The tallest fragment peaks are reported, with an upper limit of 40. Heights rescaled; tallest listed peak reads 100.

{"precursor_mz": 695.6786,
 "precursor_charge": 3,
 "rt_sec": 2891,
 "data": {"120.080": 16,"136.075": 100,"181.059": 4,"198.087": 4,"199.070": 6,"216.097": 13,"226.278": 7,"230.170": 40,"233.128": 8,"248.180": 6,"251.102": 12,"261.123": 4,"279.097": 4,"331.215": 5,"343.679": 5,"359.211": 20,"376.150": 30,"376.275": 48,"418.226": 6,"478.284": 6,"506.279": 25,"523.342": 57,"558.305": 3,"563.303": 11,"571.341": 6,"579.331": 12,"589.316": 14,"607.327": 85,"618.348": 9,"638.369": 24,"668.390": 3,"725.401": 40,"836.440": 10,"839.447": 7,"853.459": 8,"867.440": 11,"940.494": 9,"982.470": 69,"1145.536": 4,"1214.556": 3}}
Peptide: [+229.1629]-EFTPYDYSQSDFK[+229.1629]
Certainty: confident
Competing matches: none in contention
PTMs: a TMT 6/10/11-plex tag on the N-terminus and a TMT 6/10/11-plex tag on K13; Elemental formula: C91[13C]8H139N17[15N]2O30; Mass error: -0.2 ppm; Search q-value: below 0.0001; Protein match: Exosome complex component 10 (EXOSC10, Q01780)
Marked peaks:
y_1 376.275
y_2 523.342
y_3 638.369
y_4 725.401
y_5 853.459
y_6 940.494
b_1 359.211
b_2 506.279
b_3 607.327
b_5 867.440
b_6 982.470
b_7 1145.536
y_5-NH3 836.440
y_5-H2O(2+) 418.226
b_3-H2O 589.316
b_8-H2O 1214.556
a_1 331.215
a_2 478.284
a_3 579.331
a_5 839.447
internal SQ-H2O 198.087
internal SQ 216.097
internal PY-CO 233.128
internal YS 251.102
internal PY 261.123
internal YD 279.097
internal PYD 376.150
immonium F 120.080
immonium Y 136.075
intact tag 230.170

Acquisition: Origin (species): Homo sapiens. Sample details: strain: SaOS-2; material: osteosarcoma cells; tmt mix: MST4 overexpression and empty vector control, three replicates each. The proteins were cleaved with trypsin. Instrument used: Orbitrap Fusion. Fragmentation used: HCD.